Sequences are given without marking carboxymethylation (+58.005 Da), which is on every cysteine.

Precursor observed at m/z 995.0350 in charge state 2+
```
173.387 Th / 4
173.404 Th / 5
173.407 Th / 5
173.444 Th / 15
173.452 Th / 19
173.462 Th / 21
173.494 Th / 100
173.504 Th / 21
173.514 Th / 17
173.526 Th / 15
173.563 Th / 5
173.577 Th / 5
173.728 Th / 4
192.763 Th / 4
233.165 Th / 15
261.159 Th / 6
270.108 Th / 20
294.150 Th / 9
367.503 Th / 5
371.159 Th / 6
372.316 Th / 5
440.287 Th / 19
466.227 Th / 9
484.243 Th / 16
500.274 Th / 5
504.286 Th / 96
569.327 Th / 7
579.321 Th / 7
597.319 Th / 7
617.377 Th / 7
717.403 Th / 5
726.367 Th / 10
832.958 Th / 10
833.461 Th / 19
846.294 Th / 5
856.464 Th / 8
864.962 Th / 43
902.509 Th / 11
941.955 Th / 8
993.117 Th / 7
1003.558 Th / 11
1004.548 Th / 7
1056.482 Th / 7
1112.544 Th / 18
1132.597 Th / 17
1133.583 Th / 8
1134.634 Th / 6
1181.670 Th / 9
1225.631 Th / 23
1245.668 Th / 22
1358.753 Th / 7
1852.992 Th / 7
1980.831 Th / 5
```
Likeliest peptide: IFPGDTILETGEVIPLM(+15.99)K (99%)
Theoretical neutral mass: 1988.0540 Da
Explained intensity: 44%
Bonds covered: 9 of 17
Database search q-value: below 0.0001
Labelled peaks:
a2 233.165
b2 261.159
int PGD 270.108
y2 294.150
int PGDT 371.159
y4-64 440.287
int PGDTI 484.243
y4 504.286
y5 617.377
y16-64^2 832.958
y16-64^2 iso1 833.461
y16^2 864.962
y8 902.509
y9 1003.558
y10 1132.597
y11 1245.668
y12 1358.753

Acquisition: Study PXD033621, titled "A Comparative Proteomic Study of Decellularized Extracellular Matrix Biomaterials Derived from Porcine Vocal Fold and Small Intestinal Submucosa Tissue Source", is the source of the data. Sample species: Sus scrofa. Experimental condition: material: vocal fold; treatment: native (not decellularized). Protein cleavage by trypsin. MS used: Orbitrap Fusion.